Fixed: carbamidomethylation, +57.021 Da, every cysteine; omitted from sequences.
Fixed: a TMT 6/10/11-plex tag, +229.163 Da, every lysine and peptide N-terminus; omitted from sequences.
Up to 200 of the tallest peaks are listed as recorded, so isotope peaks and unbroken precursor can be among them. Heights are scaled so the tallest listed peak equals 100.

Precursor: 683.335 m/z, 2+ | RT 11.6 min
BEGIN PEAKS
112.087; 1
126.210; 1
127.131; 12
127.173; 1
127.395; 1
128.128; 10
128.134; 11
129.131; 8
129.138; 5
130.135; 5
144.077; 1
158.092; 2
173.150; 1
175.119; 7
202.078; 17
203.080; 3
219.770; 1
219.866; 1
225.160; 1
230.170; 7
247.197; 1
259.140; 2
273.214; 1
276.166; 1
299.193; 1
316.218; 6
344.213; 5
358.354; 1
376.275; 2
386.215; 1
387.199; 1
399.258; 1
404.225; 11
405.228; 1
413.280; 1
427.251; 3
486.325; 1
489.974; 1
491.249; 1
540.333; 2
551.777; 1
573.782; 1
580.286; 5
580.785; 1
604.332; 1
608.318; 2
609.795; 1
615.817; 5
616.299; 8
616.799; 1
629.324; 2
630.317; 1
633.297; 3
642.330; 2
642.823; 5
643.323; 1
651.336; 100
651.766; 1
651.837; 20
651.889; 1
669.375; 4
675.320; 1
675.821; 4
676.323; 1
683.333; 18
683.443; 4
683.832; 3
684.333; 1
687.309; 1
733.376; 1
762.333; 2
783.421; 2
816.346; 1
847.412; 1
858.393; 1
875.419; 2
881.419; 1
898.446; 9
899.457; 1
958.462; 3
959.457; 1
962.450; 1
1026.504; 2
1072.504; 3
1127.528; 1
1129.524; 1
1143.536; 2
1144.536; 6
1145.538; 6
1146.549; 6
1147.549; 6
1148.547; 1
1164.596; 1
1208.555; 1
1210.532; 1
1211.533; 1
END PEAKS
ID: NM(ox)LENDQTR - 0.99
Mods: oxidation on M2
Monoisotopic mass: 1364.6557 Da
Intensity explained: 70%
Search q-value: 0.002
Residues the ladder does not order: none
Fragment annotation: 112.087 -> Imm-R-NH3, 127.131 -> reporter ion, 128.128 -> reporter ion, 128.134 -> reporter ion, 129.131 -> reporter ion, 129.138 -> reporter ion, 130.135 -> reporter ion, 158.092 -> y_1-NH3+, 175.119 -> y_1+, 230.170 -> tag ion, 259.140 -> y_2-NH3+, 276.166 -> y_2+, 316.218 -> a_1+, 344.213 -> b_1+, 386.215 -> y_3-H2O+, 387.199 -> y_3-NH3+, 404.225 -> y_3+, 405.228 -> y_3+ isotope, 427.251 -> b_2-CH4SO+, 491.249 -> b_2+, 540.333 -> b_3-CH4SO+, 604.332 -> b_3+, 633.297 -> y_5+, 651.336 -> precursor-CH4SO++, 651.837 -> precursor-CH4SO++ isotope, 669.375 -> b_4-CH4SO+, 683.333 -> precursor++, 683.832 -> precursor++ isotope, 684.333 -> precursor++ 2nd isotope, 733.376 -> b_4+, 762.333 -> y_6+, 783.421 -> b_5-CH4SO+, 847.412 -> b_5+, 858.393 -> y_7-NH3+, 875.419 -> y_7+, 898.446 -> b_6-CH4SO+, 899.457 -> b_6-CH4SO+ isotope, 958.462 -> y_8-CH4SO+, 962.450 -> b_6+, 1026.504 -> b_7-CH4SO+

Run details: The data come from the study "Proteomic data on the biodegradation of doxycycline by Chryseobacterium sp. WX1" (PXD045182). Source organism: Chryseobacterium sp. P567. The sample: strain: WX1; material: cells; time: 24 h; medium: doxycycline degradation medium. Protein digestion was performed with trypsin. Run on Orbitrap Exploris 480, fragmented with HCD.